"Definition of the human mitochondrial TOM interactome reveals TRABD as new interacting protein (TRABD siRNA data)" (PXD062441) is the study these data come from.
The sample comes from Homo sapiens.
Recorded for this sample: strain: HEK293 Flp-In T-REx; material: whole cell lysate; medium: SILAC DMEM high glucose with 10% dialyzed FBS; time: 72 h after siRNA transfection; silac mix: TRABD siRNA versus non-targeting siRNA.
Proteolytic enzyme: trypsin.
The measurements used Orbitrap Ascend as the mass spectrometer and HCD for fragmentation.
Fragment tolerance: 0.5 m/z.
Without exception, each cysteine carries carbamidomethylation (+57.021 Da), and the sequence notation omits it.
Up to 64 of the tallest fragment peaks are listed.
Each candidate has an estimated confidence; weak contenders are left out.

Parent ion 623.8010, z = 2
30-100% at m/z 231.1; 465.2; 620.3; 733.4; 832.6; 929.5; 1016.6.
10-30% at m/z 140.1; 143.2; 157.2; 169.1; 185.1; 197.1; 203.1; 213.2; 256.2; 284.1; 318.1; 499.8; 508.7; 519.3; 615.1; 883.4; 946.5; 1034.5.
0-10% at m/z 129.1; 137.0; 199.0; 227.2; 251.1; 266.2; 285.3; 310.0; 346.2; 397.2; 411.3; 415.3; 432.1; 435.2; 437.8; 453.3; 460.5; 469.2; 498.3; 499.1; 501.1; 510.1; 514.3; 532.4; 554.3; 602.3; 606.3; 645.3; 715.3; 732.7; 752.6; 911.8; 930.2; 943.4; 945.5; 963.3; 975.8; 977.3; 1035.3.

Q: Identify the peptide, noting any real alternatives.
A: TESPVLTSSCR(+10), probability 0.99

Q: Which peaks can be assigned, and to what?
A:
y1+ 185.1
a2+ 203.1
b2-H2O+ 213.2
b2+ 231.1
b3+ 318.1
b4-H2O+ 397.2
y3+ 432.1
y8++ 465.2
y9-H2O++ 499.8
y9++ 508.7
b5+ 514.3
y4+ 519.3
y5-H2O+ 602.3
precursor-H2O++ 615.1
y5+ 620.3
y6-H2O+ 715.3
y6+ 733.4
y7+ 832.6
y8+ 929.5
y9+ 1016.6